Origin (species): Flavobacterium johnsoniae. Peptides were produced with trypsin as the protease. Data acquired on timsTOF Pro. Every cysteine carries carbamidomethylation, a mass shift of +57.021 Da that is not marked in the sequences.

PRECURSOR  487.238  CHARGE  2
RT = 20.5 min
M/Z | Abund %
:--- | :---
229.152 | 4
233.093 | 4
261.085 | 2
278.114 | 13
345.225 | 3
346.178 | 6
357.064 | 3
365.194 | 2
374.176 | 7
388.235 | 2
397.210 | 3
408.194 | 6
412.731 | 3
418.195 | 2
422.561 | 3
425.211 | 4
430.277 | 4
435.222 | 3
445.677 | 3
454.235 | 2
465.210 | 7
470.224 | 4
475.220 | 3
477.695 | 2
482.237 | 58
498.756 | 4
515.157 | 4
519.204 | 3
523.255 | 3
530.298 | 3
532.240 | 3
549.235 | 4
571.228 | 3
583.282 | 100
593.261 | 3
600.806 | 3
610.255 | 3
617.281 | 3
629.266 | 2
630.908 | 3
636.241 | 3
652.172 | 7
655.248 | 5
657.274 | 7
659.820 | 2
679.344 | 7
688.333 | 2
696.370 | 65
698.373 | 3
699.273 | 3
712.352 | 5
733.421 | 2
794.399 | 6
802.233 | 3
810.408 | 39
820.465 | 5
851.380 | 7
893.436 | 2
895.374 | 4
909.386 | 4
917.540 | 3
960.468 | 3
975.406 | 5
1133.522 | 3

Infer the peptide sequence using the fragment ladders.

The 2+ precursor ion, m/z 487.238, has neutral mass 972.461 Da.

y series, reading in from the C-terminus, initial value water plus a proton (19.018):
y? 425.211: +406.193 = a stretch of undetermined residues
y? 482.237: +57.026 = G
y? 583.282: +101.045 = T
y? 696.370: +113.088 = L/I
y? 810.408: +114.038 = N
Last y ion to MH+: 163.06 = Y

Result: YNLTG{406.193}, incomplete where a mass is shown. Each L may be isoleucine.

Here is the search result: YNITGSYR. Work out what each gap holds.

SYR weighs 406.196, for the gap of 406.193.
Its calculated mass is 972.466 Da, and the precursor gives 972.461.

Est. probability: 99%
Ions assigned: y3 at 425.211 | y4 at 482.237 | y5 at 583.282 | y6 at 696.370 | y7 at 810.408 | b2 at 278.114 | y3-17 at 408.194 | y4-17 at 465.210 | y6-17 at 679.344 | b2-17 at 261.085 | b3-17 at 374.176 | b4-17 at 475.220 | b5-17 at 532.240